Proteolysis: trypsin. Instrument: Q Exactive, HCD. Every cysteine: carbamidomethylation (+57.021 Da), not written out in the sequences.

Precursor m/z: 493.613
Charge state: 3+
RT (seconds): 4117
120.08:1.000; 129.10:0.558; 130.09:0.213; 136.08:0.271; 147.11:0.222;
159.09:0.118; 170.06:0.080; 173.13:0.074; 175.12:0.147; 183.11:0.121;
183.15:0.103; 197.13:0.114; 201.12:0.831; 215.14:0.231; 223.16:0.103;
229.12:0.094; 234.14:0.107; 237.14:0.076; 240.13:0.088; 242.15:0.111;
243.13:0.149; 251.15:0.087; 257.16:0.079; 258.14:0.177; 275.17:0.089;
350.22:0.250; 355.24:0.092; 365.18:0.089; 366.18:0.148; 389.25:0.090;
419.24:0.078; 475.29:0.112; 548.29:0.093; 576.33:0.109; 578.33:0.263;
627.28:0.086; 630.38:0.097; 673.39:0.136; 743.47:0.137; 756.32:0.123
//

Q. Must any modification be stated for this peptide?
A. No reportable modification.

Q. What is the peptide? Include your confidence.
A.
* IVHIDIDPTSIQK	0.99

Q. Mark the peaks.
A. y1 at 147.11 | y2 at 275.17 | y4 at 475.29 | y5 at 576.33 | y6 at 673.39 | b3 at 350.22 | b5 at 578.33 | y1-H2O at 129.10 | y1-NH3 at 130.09 | y2-H2O at 257.16 | y2-NH3 at 258.14 | HID internal at 366.18

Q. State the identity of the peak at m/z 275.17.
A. The identity of the m/z 275.17 peak is y2: the last 2 residues (QK), charge 1+.

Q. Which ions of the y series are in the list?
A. y1, y2, y4, y5 and y6.

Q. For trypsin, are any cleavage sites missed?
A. There are none.

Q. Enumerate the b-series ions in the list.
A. b3 and b5.